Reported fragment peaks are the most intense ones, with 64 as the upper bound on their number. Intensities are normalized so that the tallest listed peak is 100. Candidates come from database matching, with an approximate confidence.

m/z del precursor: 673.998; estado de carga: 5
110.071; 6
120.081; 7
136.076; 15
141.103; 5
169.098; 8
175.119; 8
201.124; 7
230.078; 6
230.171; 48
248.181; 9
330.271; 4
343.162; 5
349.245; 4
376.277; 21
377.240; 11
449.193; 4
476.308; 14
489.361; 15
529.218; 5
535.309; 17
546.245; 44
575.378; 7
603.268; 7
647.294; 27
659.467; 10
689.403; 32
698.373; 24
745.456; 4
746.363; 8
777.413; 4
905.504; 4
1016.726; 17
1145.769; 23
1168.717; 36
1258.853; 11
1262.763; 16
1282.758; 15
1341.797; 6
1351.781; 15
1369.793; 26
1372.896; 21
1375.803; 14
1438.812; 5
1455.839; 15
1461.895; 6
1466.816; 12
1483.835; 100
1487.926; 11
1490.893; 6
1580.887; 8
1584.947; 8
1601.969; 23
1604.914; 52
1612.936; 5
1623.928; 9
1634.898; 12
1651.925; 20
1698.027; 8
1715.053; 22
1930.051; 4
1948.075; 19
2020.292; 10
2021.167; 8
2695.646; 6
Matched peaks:
  376.277 y1
  489.361 y2
  659.467 y4
  1016.726 y5
  1145.769 y6
  1258.853 y7
  1372.896 y8
  1487.926 y9
  1601.969 y10
  1715.053 y11
  377.240 b1
  535.309 b3
  698.373 b4
  1168.717 b6
  1282.758 b7
  1369.793 b8
  1483.835 b9
  1580.887 b10
  1651.925 b11
  1584.947 y10-NH3
  1698.027 y11-NH3
  1351.781 b8-H2O
  1466.816 b9-NH3
  1634.898 b11-NH3
  349.245 a1
  1341.797 a8
  1455.839 a9
  1623.928 a11
  141.103 int. PA-CO
  169.098 int. PA
  230.078 int. ND
  343.162 int. LND
  120.081 Imm-F
  136.076 Imm-Y
  230.171 cleaved tag
Best candidate: [TMT6plex]-FSAYIK[TMT6plex]NSNPALNDNLEK[TMT6plex]GLLK[TMT6plex]
Conf.: 0.99
Alternatives: -
Calculated mass: 3364.9530 Da | Intensity explained: 64% | Bond coverage: 18 of 21 | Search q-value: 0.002 | Source protein: Chloride intracellular channel protein 1 (CLIC1, O00299) | Location: 114-135 | Residues the ladder does not order: S2-A3, I5-K6, G19-L20

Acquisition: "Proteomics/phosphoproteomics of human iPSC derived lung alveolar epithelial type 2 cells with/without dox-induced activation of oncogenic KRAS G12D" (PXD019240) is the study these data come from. The sample analysed here came from Homo sapiens. Recorded for this sample: strain: iPSC line with NKX2-1 GFP and SFTPC tdTomato reporters; material: iPSC-derived alveolar epithelial type 2 cells; genotype: doxycycline-inducible KRAS G12D in AAVS1; extract: whole proteome; tmt mix: doxycycline vs vehicle. The digesting enzyme was trypsin. Source instrument: Q Exactive HF-X. Fragment m/z values are singly charged equivalents where a charge could be assigned, and as recorded otherwise.